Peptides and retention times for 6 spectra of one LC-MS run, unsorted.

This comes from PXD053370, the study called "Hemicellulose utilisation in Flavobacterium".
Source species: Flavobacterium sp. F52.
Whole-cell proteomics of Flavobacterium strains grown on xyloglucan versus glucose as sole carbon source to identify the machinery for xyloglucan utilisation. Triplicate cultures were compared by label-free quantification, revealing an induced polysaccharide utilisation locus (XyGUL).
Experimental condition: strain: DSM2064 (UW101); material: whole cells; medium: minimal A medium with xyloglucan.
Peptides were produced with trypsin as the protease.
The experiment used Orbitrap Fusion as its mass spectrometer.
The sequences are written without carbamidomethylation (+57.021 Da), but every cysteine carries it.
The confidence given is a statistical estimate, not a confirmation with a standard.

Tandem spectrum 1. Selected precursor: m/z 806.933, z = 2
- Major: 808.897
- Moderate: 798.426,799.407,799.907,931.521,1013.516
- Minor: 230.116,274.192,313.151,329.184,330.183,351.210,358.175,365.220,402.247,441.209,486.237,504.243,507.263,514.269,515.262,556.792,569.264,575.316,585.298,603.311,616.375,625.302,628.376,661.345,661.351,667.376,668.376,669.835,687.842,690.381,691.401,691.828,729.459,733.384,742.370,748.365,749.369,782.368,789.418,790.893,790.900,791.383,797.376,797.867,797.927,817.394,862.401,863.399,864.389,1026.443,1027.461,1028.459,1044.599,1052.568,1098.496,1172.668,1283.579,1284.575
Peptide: PNTQQLSDLTIQVR
Posterior probability: 0.99
Peak annotations:
mz,ion
274.19,y2
313.15,b3
402.25,y3
441.21,b4
569.26,b5
616.38,y5
729.46,y6
797.93,precursor-H2O^2
798.43,precursor-NH3^2
931.52,y8
1044.60,y9
1172.67,y10
RT: 32.6 min

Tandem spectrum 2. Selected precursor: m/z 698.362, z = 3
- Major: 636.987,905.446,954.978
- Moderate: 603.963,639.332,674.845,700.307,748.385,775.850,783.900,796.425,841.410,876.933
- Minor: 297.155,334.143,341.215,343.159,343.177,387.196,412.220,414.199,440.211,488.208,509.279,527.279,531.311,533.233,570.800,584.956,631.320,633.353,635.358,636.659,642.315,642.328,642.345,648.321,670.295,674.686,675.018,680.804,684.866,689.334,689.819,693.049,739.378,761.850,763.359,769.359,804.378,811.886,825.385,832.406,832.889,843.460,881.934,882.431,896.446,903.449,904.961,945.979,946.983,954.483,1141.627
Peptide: AIVGAN[Deamidated]AFAHSSGIHQDGVIK
Posterior probability: 0.99
Peak annotations:
mz,ion
341.22,b4
343.16,int VGAN[Deamidated]
527.28,b6
531.31,y5
570.80,y11^2
603.96,y18^3
636.99,y19^3
639.33,y12^2
642.35,y6-NH3
674.85,y13^2
739.38,y14-H2O^2
748.39,y14^2
783.90,y15^2
796.43,y7
832.41,y16-H2O^2
832.89,y16-NH3^2
841.41,y16^2
876.93,y17^2
896.45,y18-H2O^2
905.45,y18^2
945.98,y19-H2O^2
954.98,y19^2
RT: 27.1 min

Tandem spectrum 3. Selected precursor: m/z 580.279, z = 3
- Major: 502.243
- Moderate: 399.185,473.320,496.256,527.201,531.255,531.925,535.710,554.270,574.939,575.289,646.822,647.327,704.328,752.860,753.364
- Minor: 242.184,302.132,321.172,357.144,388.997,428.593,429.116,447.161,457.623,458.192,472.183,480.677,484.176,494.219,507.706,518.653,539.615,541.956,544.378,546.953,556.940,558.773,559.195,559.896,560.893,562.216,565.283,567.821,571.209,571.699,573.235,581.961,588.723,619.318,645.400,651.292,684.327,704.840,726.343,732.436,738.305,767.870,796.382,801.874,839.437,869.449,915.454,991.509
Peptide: FSPDSVN[Deamidated]GSDSTAGLKR
Posterior probability: 0.95
Peak annotations:
mz,ion
473.32,y4
496.26,y10^2
502.24,y15^3
531.26,y16^3
645.40,y6
646.82,y13^2
647.33,y13^2 isotope
704.33,y14^2
732.44,y7
752.86,y15^2
753.36,y15^2 isotope
796.38,y16^2
991.51,y10
RT: 20.2 min

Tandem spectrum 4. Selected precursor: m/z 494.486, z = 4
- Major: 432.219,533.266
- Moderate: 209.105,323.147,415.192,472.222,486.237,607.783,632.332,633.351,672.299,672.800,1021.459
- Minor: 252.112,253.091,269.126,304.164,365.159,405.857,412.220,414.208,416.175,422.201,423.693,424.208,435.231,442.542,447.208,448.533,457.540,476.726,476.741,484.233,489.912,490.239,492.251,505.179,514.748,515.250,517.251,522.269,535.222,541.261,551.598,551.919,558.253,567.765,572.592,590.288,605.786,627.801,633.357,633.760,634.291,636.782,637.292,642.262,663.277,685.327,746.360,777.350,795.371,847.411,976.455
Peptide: AHNPN[Deamidated]GHLKEDEVTQER
Posterior probability: 0.90
Peak annotations:
mz,ion
209.11,b2
304.16,y2
323.15,b3
365.16,b7^2
414.21,y3-H2O
415.19,y3-NH3
432.22,y3
448.53,b12^3
476.73,y16^4
476.74,b9-H2O^2
490.24,precursor-NH3^4
515.25,b14^3
533.27,y4
535.22,b5
541.26,b10-H2O^2
551.60,y14^3
607.78,b11^2
632.33,y5
672.30,b12^2
672.80,b12^2 isotope
RT: 12.0 min

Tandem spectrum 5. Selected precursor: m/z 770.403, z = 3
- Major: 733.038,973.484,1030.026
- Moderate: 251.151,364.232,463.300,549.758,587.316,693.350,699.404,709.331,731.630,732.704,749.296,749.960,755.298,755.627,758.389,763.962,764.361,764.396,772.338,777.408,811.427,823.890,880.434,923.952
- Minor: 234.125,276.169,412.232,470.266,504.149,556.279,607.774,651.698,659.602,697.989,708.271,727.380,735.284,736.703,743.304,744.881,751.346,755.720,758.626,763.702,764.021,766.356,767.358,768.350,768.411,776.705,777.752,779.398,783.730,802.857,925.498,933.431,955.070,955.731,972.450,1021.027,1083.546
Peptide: IHLVSICTPN[Deamidated]SFKPTHVTEK
Posterior probability: 0.95
Peak annotations:
mz,ion
251.15,b2
276.17,int FK
364.23,b3
412.23,b7^2
463.30,b4
470.27,y8^2
587.32,y10^2
693.35,y12^2
732.70,y19^3
733.04,y19^3 isotope
764.40,precursor-H2O^3
811.43,y7
823.89,y14^2
880.43,y15^2
923.95,y16^2
973.48,y17^2
1021.03,y18-H2O^2
1030.03,y18^2
RT: 27.5 min

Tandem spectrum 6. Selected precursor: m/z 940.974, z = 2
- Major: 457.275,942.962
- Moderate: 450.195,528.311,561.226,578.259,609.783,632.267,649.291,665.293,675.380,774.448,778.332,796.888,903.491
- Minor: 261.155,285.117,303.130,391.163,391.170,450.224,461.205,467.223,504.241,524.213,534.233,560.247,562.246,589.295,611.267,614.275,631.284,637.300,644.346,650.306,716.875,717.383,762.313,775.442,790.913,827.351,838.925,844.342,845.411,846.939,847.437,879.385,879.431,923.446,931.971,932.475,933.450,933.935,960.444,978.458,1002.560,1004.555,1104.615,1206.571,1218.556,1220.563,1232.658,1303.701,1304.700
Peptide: TSNFQAETVQ[Deamidated]VFAPVNK
Posterior probability: 0.99
Peak annotations:
mz,ion
261.16,y2
285.12,b3-H2O
303.13,b3
450.20,b4
457.28,y4
528.31,y5
560.25,b5-H2O
561.23,b5-NH3
578.26,b5
631.28,b6-H2O
632.27,b6-NH3
649.29,b6
675.38,y6
774.45,y7
778.33,b7
846.94,y15^2
847.44,y15^2 isotope
879.39,b8
903.49,y8
931.97,precursor-H2O^2
932.48,precursor-NH3^2
960.44,b9-H2O
978.46,b9
1002.56,y9
1206.57,b11
1232.66,y11
1303.70,y12
1304.70,y12 isotope
RT: 37.1 min